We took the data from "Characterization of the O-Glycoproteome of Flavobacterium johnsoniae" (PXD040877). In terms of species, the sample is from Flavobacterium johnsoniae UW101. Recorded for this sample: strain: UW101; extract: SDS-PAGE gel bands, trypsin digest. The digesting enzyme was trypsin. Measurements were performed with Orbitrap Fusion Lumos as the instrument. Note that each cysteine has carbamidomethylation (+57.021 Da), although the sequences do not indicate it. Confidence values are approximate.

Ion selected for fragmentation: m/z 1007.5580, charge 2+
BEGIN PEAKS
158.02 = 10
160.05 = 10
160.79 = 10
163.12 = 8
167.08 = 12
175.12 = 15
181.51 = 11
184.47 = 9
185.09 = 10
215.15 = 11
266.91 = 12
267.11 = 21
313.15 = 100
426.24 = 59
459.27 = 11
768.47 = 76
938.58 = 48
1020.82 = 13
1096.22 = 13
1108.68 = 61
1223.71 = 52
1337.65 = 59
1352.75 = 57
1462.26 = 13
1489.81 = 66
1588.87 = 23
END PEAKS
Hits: {"(ac)-AAQIVHEDGIGIPVLLGNR": "very likely, 85%"}
PTMs: acetylation on the N-terminus; Elemental formula: C89H148N26O27; Theoretical neutral mass: 2013.1007 Da; Mass error: +0.4 ppm; Share of listed intensity explained: 77%; Cleavages seen: 11 of 18; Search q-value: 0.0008; Observed mass: 2013.101 Da; Order not shown by the fragments: A1-A2, G9-I10, G11-I12, P13-L15, L16-N18
Marked peaks:
- 167.08: b2-H2O
- 175.12: y1
- 185.09: b2
- 267.11: internal-HE
- 313.15: b3
- 426.24: b4
- 459.27: y4
- 768.47: y7
- 938.58: y9
- 1108.68: y11
- 1223.71: y12
- 1352.75: y13
- 1489.81: y14
- 1588.87: y15